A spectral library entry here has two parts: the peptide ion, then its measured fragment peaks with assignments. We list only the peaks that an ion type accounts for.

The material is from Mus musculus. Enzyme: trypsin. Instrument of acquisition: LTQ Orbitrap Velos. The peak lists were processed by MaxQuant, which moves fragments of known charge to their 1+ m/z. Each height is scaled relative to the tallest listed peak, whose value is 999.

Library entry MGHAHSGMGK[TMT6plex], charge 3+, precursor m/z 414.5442
'433.302': 999 = y2+,
'104.054': 670 = Imm-M,
'708.399': 372 = y5+,
'621.366': 346 = y4+,
'110.072': 298 = Imm-H,
'564.344': 228 = y3+,
'678.286': 207 = b7+,
'1110.580': 200 = y9+,
'845.460': 187 = y6+,
'209.106': 142 = int HA,
'266.128': 141 = int GHA,
'506.234': 128 = a5+,
'195.090': 121 = int GH,
'376.279': 114 = y1+,
'916.497': 88 = y7+,
'267.619': 84 = b5++,
'230.172': 80 = whole tag,
'326.130': 69 = b3+,
'660.276': 66 = b7-H2O+,
'351.858': 63 = y8+++,
'534.231': 61 = b5+,
'827.450': 61 = y6-H2O+,
'403.186': 57 = int GHAH,
'1092.569': 55 = y9-H2O+,
'181.110': 52 = int HA-CO,
'621.262': 48 = b6+,
'397.169': 45 = b4+,
'161.076': 45 = a2+,
'189.071': 44 = b2+,
'898.488': 44 = y7-H2O+,
'167.095': 43 = int GH-CO,
'1053.557': 35 = y8+,
'690.392': 31 = y5-H2O+,
'302.129': 27 = b6-H2O++,
'225.101': 26 = int HS,
'282.675': 24 = y3++,
'593.265': 24 = a6+
ID confidence: 90%

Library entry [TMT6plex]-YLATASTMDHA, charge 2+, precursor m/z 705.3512
'110.072': 999 = Imm-H,
'227.116': 399 = y2+,
'1183.598': 332 = b9+,
'678.409': 232 = b4+,
'577.360': 211 = b3+,
'230.172': 195 = whole tag,
'836.480': 163 = b6+,
'393.238': 158 = b1+,
'506.322': 154 = b2+,
'749.445': 129 = b5+,
'937.528': 112 = b7+,
'342.144': 110 = y3+,
'253.095': 109 = int DH,
'919.517': 98 = b7-H2O+,
'225.100': 80 = int DH-CO,
'818.468': 68 = b6-H2O+,
'104.054': 66 = Imm-M,
'365.243': 54 = a1+,
'209.105': 53 = y2-H2O+,
'1409.708': 50 = precursor+,
'324.132': 35 = y3-H2O+,
'731.435': 34 = b5-H2O+,
'1068.572': 31 = b8+,
'660.399': 31 = b4-H2O+,
'696.348': 31 = precursor-H2O++,
'660.832': 27 = b10++,
'473.189': 25 = y4+,
'909.535': 24 = a7+,
'384.137': 21 = int MDH,
'478.326': 21 = a2+,
'1165.580': 20 = b9-H2O+,
'348.128': 16 = int TMD,
'732.303': 16 = y7+,
'574.232': 16 = y5+,
'455.175': 14 = y4-H2O+,
'171.077': 13 = int ST-H2O,
'189.087': 12 = int ST
ID confidence: 99%

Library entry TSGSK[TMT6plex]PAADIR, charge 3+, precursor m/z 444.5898
'642.364': 999 = y6+,
'288.206': 617 = y2+,
'161.094': 395 = a2+,
'1143.682': 338 = y9+,
'189.089': 281 = b2+,
'502.325': 254 = int GSK[TMT6plex],
'230.173': 233 = whole tag,
'1230.714': 191 = y10+,
'545.309': 141 = y5+,
'484.314': 112 = int GSK[TMT6plex]-H2O,
'589.358': 109 = int SGSK[TMT6plex],
'690.405': 89 = b5+,
'355.165': 75 = int PAAD,
'999.626': 70 = y7+,
'175.121': 66 = y1+,
'145.062': 59 = int SG,
'672.395': 57 = b5-H2O+,
'228.100': 56 = b3-H2O+,
'171.078': 54 = b2-H2O+,
'1086.662': 51 = y8+,
'662.413': 35 = a5+,
'169.099': 32 = int PA,
'141.103': 30 = int PA-CO,
'625.335': 27 = y6-NH3+,
'214.084': 24 = int SGS-H2O,
'345.706': 21 = b5++,
'1212.705': 21 = y10-H2O+,
'403.233': 21 = y3+,
'315.132': 20 = b4-H2O+,
'246.112': 18 = b3+,
'117.067': 18 = int SG-CO,
'333.144': 18 = b4+,
'232.096': 16 = int SGS,
'271.181': 15 = y2-NH3+,
'240.136': 14 = int PAA
ID confidence: 90%

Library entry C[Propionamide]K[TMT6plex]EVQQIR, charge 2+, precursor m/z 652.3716
'1303.742': 999 = precursor+,
'175.120': 287 = y1+,
'230.170': 201 = whole tag,
'661.359': 198 = b3+,
'888.490': 115 = b5+,
'532.311': 95 = b2+,
'760.418': 84 = b4+,
'732.431': 84 = a4+,
'444.750': 79 = b5++,
'643.382': 70 = y5+,
'101.072': 57 = Imm-Q
ID confidence: 98%

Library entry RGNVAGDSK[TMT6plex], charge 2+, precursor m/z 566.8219
'1132.640': 999 = precursor+,
'670.333': 454 = b7+,
'463.313': 278 = y2+,
'230.173': 257 = whole tag,
'653.307': 192 = b7-NH3+,
'706.402': 187 = y5+,
'635.364': 158 = y4+,
'311.149': 76 = b3-NH3+,
'197.105': 75 = b2-NH3+,
'376.278': 59 = y1+,
'112.088': 51 = Imm-R-NH3,
'805.476': 44 = y6+,
'399.252': 43 = a4+,
'410.217': 41 = b4-NH3+,
'328.177': 35 = b3+,
'557.816': 31 = precursor-H2O++,
'214.133': 29 = b2+,
'555.306': 28 = b6+,
'481.257': 21 = b5-NH3+,
'578.345': 21 = y3+,
'757.367': 15 = b8+,
'427.246': 14 = b4+
ID confidence: 90%

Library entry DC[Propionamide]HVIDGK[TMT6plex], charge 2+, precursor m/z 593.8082
'110.071': 999 = Imm-H,
'661.409': 713 = y4+,
'427.139': 668 = b3+,
'433.297': 537 = y2+,
'548.325': 401 = y3+,
'760.477': 311 = y5+,
'230.170': 283 = whole tag,
'209.140': 272 = int HV-CO,
'237.135': 167 = int HV,
'376.276': 108 = y1+,
'526.211': 103 = b4+,
'312.112': 101 = int C[Propionamide]H,
'262.086': 73 = a2+,
'409.129': 71 = b3-H2O+,
'498.211': 34 = a4+,
'449.271': 32 = y6++,
'897.541': 30 = y6+,
'411.179': 29 = int C[Propionamide]HV,
'290.081': 22 = b2+,
'639.296': 15 = b5+
ID confidence: 99%